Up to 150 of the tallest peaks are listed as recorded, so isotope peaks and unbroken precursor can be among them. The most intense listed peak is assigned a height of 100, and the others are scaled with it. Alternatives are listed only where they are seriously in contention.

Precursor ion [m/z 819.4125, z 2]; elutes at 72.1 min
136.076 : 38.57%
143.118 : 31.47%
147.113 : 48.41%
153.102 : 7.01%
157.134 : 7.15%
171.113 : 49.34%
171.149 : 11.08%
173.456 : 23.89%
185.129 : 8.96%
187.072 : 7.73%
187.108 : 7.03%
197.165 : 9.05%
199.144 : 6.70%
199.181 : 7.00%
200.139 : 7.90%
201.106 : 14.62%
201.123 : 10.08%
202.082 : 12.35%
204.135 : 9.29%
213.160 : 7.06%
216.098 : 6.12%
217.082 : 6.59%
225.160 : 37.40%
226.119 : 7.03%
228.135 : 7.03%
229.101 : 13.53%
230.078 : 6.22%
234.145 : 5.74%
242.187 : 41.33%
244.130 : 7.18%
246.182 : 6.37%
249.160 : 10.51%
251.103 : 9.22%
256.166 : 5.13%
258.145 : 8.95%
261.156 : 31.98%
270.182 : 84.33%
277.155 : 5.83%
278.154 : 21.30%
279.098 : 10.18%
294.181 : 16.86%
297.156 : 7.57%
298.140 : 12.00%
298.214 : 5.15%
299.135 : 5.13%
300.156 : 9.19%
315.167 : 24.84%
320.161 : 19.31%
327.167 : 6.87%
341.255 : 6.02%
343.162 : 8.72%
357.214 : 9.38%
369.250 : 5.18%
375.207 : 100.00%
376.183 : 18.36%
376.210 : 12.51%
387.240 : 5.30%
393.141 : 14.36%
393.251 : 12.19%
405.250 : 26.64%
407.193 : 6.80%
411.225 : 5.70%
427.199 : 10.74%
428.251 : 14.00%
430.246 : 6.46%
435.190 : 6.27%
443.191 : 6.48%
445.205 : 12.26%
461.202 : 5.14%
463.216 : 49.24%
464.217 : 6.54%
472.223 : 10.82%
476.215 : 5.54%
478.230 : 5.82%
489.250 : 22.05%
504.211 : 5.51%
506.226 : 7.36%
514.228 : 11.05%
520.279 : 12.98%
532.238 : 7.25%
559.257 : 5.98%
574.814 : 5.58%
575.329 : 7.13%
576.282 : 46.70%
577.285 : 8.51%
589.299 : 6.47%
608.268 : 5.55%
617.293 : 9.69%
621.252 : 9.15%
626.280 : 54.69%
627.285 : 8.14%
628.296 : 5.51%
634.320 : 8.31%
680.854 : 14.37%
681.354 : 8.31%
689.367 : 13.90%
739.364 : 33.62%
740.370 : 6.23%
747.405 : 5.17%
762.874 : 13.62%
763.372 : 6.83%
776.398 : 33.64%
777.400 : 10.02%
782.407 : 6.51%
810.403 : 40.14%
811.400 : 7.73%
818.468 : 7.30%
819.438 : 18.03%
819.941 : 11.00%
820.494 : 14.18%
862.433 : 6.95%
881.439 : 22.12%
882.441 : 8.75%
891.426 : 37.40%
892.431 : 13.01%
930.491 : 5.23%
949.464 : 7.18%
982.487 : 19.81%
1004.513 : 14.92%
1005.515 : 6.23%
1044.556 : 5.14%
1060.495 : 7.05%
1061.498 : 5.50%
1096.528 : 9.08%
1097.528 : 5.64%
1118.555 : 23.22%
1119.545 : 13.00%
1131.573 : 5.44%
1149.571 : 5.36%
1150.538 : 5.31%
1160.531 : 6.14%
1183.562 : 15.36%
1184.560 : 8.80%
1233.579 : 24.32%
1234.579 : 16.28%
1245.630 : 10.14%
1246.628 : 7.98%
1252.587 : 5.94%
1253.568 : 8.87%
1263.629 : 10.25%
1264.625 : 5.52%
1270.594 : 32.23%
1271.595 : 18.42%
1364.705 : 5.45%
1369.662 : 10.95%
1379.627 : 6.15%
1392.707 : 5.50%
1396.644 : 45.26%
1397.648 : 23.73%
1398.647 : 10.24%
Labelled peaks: 147.11 = y1 | 278.15 = y2 | 375.21 = y3 | 489.25 = y4 | 576.28 = y5 | 689.37 = y6 | 776.40 = y7 | 891.43 = y8 | 1004.51 = y9 | 1118.56 = y10 | 1233.58 = y11 | 617.29 = y11++ | 1396.64 = y12 | 762.87 = y13++ | 242.19 = b2 | 405.25 = b3 | 520.28 = b4 | 634.32 = b5 | 747.41 = b6 | 862.43 = b7 | 949.46 = b8 | 1149.57 = b10 | 1263.63 = b11 | 472.22 = y4-NH3 | 559.26 = y5-NH3 | 1379.63 = y12-NH3 | 225.16 = b2-NH3 | 387.24 = b3-H2O | 1131.57 = b10-H2O | 810.40 = precursor-H2O++ | 200.14 = int. NL-CO | 201.11 = int. PM-CO | 201.12 = int. SI | 202.08 = int. SN | 228.14 = int. NL | 229.10 = int. PM | 230.08 = int. DN | 251.10 = int. YD-CO | 279.10 = int. YD | 297.16 = int. ISN-H2O | 299.14 = int. SNP | 315.17 = int. ISN | 343.16 = int. DNL | 393.14 = int. YDN | 407.19 = int. KYD | 506.23 = int. YDNL | 136.08 = imm Y | 376.21 = y3 iso1 | 577.29 = y5 iso1 | 763.37 = y13++ iso1 | 777.40 = y7 iso1 | 892.43 = y8 iso1 | 1005.52 = y9 iso1 | 1234.58 = y11 iso1 | 1264.63 = b11 iso1 | 1397.65 = y12 iso1 | 1398.65 = y12 iso2
ID: LKYDNLDSISNPMK
P(correct): 99%
Chemical formula: C71H116N18O24S; Calculated monoisotopic mass: 1636.8131 Da; Precursor mass error: -1.6 ppm; Matched intensity: 47%; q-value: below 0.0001; Protein match: Phospholipase, patatin family (HMPREF0397_1968, D5RFI3); Position in protein: 574-587; Neutral mass: 1636.810 Da; Residues the ladder does not order: none

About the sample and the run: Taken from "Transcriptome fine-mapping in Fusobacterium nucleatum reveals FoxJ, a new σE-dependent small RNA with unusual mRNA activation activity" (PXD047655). Biological source: Fusobacterium nucleatum subsp. nucleatum ATCC 23726. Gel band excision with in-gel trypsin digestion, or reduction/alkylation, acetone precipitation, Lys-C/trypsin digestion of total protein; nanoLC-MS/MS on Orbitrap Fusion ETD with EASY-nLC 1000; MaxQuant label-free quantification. Protease for the digest: trypsin. Mass spectrometer Orbitrap Fusion, fragmentation HCD.